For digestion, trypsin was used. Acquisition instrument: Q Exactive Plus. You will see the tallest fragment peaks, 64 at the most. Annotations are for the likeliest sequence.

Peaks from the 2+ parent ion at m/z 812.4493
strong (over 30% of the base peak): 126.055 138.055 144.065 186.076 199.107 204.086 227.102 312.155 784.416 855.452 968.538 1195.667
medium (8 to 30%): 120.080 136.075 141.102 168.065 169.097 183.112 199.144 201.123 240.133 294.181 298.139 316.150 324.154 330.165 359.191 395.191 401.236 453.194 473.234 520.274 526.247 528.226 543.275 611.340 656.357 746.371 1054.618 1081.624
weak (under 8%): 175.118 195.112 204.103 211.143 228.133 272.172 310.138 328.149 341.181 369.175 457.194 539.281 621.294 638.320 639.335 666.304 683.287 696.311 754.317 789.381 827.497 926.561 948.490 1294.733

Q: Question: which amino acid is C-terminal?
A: The residue is lysine (K).

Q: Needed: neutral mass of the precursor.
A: 1622.884 Da, where the mass equals 2 times (m/z − 1.00728).

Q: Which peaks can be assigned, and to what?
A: y3 +PDK 359.19 | y4 +N 473.23 | y7 +PLT 784.42 | y8 +A 855.45 | y9 +L 968.54 | y10 +I 1081.62 | y11 +N 1195.67 | y12 +V 1294.73 | b2 +LS 201.12 | b3 +E 330.17 | b5 +VN 543.28 | b6 +I 656.36 | y3-H2O 341.18 | b2-H2O 183.11 | b3-H2O 312.16 | b5-NH3 526.25 | b6-NH3 639.34 | int SEV-H2O 298.14 | int SEV 316.15

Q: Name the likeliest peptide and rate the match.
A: LSEVNILAPLTNPDK
Confidence: confident

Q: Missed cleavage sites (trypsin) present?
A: No site was missed.

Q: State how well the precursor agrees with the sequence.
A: m/z (calc) = 812.4512; error = -2.4 ppm.

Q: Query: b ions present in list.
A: b2, b3, b5 and b6.